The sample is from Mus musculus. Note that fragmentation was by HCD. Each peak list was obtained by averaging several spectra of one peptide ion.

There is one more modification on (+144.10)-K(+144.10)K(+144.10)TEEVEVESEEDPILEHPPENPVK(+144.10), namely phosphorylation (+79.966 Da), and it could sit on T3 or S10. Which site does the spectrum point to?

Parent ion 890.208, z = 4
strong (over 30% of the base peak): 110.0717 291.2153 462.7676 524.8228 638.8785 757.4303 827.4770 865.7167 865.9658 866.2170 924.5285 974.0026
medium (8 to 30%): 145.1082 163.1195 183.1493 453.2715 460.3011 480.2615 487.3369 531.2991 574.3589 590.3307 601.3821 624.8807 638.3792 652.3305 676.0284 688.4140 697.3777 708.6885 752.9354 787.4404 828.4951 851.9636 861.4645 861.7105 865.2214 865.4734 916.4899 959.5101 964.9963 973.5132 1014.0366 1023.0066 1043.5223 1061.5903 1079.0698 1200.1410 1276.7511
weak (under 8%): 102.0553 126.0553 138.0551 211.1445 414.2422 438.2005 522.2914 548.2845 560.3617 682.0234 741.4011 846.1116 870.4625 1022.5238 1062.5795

The location is S10: (+144.10)-K(+144.10)K(+144.10)TEEVEVES(+79.97)EEDPILEHPPENPVK(+144.10). S10, not T3, is consistent with b5(2+) at 524.8228, b7(2+) at 638.8785 and b8(2+) at 688.4140.

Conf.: 99%
What each peak is: 102.0553 Imm-E; 110.0717 Imm-H; 145.1082 intact tag; 183.1493 internal PI-CO; 211.1445 internal PI; 291.2153 y1; 414.2422 y6(2+); 438.2005 internal PPEN; 453.2715 internal PILE; 460.3011 b4(2+); 462.7676 y7(2+); 487.3369 y3; 522.2914 y8-H2O(2+); 524.8228 b5(2+); 531.2991 y8(2+); 574.3589 b6(2+); 590.3307 internal PILEH; 601.3821 y4; 638.8785 b7(2+); 688.4140 b8(2+); 752.9354 b9(2+); 757.4303 y12(2+); 787.4404 b10-H3PO4(2+); 827.4770 y6; 851.9636 b11-H3PO4(2+); 865.7167 p-H3PO4(4+); 865.9658 p-H3PO4(4+)+i; 866.2170 p-H3PO4(4+)+2i; 870.4625 y14-H2O(2+); 916.4899 b12-H3PO4(2+); 924.5285 y7; 974.0026 b13-H3PO4(2+); 1022.5238 b14-H3PO4(2+); 1061.5903 y8; 1062.5795 y8+i; 1079.0698 b15-H3PO4(2+); 1200.1410 b17-H3PO4(2+); 1276.7511 b7